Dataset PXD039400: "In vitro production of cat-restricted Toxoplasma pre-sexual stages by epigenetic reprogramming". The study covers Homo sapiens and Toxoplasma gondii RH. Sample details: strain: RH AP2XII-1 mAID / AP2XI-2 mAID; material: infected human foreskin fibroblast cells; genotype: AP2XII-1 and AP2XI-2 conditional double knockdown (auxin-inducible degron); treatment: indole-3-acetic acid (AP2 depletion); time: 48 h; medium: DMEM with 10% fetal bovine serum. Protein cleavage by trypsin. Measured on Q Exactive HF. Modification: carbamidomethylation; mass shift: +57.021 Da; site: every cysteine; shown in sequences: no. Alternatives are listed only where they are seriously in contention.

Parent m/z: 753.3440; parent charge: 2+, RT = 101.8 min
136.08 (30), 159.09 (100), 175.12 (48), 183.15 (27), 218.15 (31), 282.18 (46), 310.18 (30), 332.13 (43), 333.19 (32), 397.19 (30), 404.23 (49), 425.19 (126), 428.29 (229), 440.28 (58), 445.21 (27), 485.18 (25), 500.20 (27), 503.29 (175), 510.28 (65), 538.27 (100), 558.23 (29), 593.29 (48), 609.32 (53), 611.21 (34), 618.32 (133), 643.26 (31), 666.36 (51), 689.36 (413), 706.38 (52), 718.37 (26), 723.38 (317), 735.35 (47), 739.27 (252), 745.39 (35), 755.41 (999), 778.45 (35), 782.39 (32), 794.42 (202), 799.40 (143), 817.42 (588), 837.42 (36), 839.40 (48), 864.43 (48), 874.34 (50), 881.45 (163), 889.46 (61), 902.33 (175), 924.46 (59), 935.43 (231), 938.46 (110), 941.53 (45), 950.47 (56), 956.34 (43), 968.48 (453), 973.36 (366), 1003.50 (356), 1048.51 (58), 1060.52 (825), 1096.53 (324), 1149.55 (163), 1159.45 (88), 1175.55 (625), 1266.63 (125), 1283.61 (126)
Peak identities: {"y10": 1060.52, "y11": 1175.55, "y8": 817.42, "y7": 689.36, "y9": 1003.50, "y5": 503.29, "y6": 618.32, "imm W": 159.09, "y4": 404.23, "y1": 175.12, "y3": 333.19, "b5-H2O": 485.18}
Match: GSWDGWQADVAGTR 0.99
Modifications: none
Theoretical neutral mass: 1504.6695 Da
Error: +2.6 ppm
Cleavages seen: 10 of 13
Precursor neutral mass: 1504.673 Da
Residues the ladder does not order: G1-W3, G12-T13